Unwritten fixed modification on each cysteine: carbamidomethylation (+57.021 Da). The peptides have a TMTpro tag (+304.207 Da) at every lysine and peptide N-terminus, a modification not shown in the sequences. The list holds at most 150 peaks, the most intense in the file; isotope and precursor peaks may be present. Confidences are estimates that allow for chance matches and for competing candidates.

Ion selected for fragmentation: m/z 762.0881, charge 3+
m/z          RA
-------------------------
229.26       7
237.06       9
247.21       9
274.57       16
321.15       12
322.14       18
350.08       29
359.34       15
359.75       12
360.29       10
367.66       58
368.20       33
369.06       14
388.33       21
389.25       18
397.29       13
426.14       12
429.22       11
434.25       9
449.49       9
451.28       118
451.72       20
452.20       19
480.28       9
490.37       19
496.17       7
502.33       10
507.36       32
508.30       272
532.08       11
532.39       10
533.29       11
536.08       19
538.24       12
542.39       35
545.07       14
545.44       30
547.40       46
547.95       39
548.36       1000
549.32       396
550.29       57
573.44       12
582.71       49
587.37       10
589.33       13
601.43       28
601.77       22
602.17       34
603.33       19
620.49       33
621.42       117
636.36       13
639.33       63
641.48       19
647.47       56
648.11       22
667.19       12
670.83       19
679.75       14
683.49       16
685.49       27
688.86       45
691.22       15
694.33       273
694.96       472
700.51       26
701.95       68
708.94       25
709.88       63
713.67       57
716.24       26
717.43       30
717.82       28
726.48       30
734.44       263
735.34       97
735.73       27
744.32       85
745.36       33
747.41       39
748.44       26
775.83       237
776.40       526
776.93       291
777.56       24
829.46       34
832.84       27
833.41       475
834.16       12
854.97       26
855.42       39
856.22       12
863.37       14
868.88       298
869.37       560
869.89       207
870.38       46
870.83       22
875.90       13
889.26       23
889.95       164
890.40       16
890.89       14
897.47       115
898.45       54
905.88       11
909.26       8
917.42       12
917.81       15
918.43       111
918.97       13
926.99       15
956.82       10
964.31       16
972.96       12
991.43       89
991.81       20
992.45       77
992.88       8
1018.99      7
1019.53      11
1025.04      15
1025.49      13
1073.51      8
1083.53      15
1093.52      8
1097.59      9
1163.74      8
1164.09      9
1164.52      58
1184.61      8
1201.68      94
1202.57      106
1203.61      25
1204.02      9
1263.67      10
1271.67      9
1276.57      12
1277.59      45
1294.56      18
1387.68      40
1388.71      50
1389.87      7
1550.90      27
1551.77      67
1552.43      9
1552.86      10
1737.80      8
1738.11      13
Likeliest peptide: ESLLDEPLWYWPK
Chance of being right: 99%
PTMs: only the fixed ones; Elemental formula: C98[13C]14H164N18[15N]4O28; Calculated monoisotopic mass: 2283.2437 Da; Cleavages seen: 7 of 12; Source protein: Putative RecF protein (KY5_1621, A0A291Q4L9); Protein positions: 369-381; Measured neutral mass: 2283.242 Da
Interpreted peaks: y3²⁺ (367.66); y1 (451.28); y5²⁺ (542.39); y2 (548.36); y2+i (549.32); b8²⁺ (601.43); y7²⁺ (647.47); b9-H2O²⁺ (685.49); b9²⁺ (694.33); y3-NH3 (717.43); y3 (734.44); y3+i (735.34); b4 (747.41); b10²⁺ (776.40); b11²⁺ (869.37); y4 (897.47); y4+i (898.45); b6 (991.43); b8 (1201.68); b9 (1387.68); b10 (1550.90)

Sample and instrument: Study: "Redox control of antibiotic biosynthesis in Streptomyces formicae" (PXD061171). Material from Streptomyces formicae was analysed. Experimental condition: material: whole-cell biomass; medium: SFM agar; time: 5 days growth. The enzyme used for digestion was trypsin. The instrument was Orbitrap Eclipse, and the fragmentation method was CID. MS2 resolution: low (0.5 m/z tolerance).